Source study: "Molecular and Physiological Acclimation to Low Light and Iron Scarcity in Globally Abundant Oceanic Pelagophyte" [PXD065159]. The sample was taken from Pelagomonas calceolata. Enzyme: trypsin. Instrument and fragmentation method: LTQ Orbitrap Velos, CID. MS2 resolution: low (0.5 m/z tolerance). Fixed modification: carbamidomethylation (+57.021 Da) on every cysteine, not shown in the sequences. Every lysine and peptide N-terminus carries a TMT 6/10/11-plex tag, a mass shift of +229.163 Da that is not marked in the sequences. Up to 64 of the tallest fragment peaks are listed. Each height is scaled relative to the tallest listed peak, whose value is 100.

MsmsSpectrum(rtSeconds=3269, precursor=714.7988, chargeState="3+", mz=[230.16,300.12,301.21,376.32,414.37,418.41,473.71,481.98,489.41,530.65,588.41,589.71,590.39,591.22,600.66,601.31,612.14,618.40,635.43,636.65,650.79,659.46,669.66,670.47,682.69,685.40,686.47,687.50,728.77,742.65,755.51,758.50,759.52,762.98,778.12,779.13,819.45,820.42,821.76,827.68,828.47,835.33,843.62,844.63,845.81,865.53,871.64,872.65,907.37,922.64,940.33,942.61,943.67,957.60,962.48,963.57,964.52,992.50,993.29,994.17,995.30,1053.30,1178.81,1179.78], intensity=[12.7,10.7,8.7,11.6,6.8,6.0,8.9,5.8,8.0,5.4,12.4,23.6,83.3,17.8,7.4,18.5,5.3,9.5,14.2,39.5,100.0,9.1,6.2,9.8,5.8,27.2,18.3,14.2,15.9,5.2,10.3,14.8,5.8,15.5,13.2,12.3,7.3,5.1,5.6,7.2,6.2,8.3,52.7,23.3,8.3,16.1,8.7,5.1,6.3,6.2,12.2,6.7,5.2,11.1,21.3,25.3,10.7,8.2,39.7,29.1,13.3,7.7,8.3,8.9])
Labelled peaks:
y1	376.32
b2	414.37
y2	489.41
b4 or y3	588.41
y7++	601.31
y8++	636.65
b9++	650.79
y4	659.46
y10++	728.77
b11++	742.65
b6	758.50
b6 M+1	759.52
y11++ or b12++	778.12
y12++	821.76
b13++	827.68
y6	843.62
y6 M+1	844.63
y13++	865.53
b7	871.64
b7 M+1	872.65
b8	942.61
b8 M+1	943.67
Sequence: ALSSVAIAKPSAVIK, secure, 99%
PTMs: only the fixed ones
Mass error: -0.5 ppm
Explained intensity: 40%
Cleavages seen: 10 of 14
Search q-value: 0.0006
Measured neutral mass: 2141.375 Da